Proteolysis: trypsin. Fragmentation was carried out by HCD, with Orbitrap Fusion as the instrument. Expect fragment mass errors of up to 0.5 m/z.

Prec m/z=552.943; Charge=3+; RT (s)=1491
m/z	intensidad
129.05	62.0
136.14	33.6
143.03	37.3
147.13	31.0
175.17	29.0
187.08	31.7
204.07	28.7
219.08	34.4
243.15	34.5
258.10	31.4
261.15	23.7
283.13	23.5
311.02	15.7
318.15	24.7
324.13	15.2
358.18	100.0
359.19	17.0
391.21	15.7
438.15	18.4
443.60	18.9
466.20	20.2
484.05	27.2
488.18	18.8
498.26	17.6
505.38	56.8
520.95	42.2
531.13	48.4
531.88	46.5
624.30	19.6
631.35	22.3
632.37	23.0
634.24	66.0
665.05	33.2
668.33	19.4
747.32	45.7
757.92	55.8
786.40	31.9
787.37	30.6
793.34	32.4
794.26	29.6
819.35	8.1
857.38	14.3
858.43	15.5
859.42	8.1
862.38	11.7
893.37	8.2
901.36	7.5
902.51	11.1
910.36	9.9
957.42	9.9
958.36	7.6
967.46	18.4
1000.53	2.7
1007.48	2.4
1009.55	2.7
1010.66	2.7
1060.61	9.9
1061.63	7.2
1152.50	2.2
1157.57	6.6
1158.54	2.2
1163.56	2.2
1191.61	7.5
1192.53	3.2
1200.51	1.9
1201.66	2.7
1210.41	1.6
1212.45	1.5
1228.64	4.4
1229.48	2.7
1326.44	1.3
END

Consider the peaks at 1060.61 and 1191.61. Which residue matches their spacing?
The interval measures 131.00 and matches methionine (M), residue mass 131.04.

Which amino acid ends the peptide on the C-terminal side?
Lysine (K).

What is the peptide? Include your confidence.
AADAHMANKLEFPGGK
Reliability: 99%

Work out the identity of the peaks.
147.13 = y1, 204.07 = y2, 261.15 = y3, 358.18 = y4, 505.38 = y5, 634.24 = y6, 318.15 = y6(2+), 747.32 = y7, 1060.61 = y10, 531.13 = y10(2+), 1191.61 = y11, 665.05 = y12(2+), 443.60 = y12(3+), 757.92 = y14(2+), 793.34 = y15(2+), 143.03 = b2, 258.10 = b3, 466.20 = b5, 668.33 = b7, 910.36 = b9, 1152.50 = b11, 129.05 = y1-H2O, 187.08 = y2-NH3, 243.15 = y3-H2O, 488.18 = y5-NH3, 858.43 = y8-NH3, 311.02 = b4-H2O, 893.37 = b9-NH3, 438.15 = y8(2+) or a5, 359.19 = y4 isotope, 859.42 = y8-NH3 isotope, 1061.63 = y10 isotope, 1192.53 = y11 isotope

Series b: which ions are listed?
b2, b3, b5, b7, b9 and b11.

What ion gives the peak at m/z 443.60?
m/z 443.60 corresponds to y12(3+), i.e. the last 12 residues (HMANKLEFPGGK), charge 3+.

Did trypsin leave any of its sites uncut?
Number missed: 1, directly after K9.